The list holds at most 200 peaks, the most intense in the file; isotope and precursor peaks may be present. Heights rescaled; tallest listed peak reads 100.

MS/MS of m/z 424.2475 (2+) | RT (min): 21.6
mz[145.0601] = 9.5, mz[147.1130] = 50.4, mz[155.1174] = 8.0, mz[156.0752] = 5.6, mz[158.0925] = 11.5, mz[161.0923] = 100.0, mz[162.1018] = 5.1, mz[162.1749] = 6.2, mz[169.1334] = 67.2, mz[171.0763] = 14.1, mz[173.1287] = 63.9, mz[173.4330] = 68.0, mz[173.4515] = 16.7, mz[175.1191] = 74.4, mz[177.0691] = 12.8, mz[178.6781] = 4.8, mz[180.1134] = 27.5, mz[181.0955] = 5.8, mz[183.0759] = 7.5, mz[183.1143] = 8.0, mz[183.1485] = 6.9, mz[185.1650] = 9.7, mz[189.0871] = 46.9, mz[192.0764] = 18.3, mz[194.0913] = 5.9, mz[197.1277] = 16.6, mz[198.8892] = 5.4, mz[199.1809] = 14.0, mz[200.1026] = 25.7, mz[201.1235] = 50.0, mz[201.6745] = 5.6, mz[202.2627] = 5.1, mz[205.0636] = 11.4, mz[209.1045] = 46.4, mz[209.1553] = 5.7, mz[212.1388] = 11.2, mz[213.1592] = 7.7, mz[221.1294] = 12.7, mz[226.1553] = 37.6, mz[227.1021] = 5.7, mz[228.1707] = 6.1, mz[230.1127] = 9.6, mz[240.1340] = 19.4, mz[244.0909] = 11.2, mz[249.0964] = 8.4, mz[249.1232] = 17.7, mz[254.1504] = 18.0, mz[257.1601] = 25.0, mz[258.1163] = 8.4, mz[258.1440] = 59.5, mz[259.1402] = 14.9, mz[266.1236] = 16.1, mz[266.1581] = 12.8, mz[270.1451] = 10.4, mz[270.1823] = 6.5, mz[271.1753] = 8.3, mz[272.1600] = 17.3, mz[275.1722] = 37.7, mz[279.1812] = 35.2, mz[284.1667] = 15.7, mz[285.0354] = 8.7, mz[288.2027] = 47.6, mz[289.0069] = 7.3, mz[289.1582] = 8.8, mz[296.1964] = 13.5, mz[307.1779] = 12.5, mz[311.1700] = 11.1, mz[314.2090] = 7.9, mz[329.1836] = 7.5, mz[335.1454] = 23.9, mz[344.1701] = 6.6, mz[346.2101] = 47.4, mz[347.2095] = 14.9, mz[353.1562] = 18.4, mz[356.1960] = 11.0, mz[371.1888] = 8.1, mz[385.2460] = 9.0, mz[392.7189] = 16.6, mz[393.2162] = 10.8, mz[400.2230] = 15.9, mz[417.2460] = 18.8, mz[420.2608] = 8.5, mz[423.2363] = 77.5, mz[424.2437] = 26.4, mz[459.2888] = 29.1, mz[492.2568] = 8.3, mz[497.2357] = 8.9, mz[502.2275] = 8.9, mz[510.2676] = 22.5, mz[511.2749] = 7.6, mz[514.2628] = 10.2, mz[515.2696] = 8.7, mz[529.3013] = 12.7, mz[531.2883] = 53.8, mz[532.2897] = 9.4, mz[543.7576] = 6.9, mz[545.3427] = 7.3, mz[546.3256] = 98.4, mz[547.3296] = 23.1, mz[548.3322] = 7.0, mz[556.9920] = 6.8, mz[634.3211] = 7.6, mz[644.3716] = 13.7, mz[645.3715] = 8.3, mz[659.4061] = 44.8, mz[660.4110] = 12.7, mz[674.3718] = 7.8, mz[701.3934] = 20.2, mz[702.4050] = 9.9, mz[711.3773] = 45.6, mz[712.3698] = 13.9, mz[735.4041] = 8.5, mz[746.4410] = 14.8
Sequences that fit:
  TSISLAQK: near certain
Mods: none
Molecular formula: C36H66N10O13
Share of listed intensity explained: 31%
Measured neutral mass: 846.480 Da
Residues the ladder does not order: none
Peak annotations: 147.1130 (y1), 161.0923 (a2), 171.0763 (b2-H2O), 189.0871 (b2), 254.1504 (internal-SLA-H2O), 257.1601 (y2-H2O), 258.1440 (y2-NH3), 272.1600 (internal-SLA), 275.1722 (y2), 296.1964 (internal-ISL-H2O), 314.2090 (internal-ISL), 329.1836 (y3-NH3), 346.2101 (y3), 371.1888 (b4-H2O), 385.2460 (internal-ISLA), 459.2888 (y4), 529.3013 (y5-NH3), 546.3256 (y5), 547.3296 (y5 13C), 548.3322 (y5 13C2), 659.4061 (y6), 660.4110 (y6 13C), 746.4410 (y7)

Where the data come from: Species of origin: Clostridioides difficile 630. Sample details: strain: 630; material: cell lysate; extract: RNA-bait pull-down eluate (streptavidin beads). Proteolysis was carried out with trypsin. Instrument = Orbitrap Fusion; fragmentation = HCD.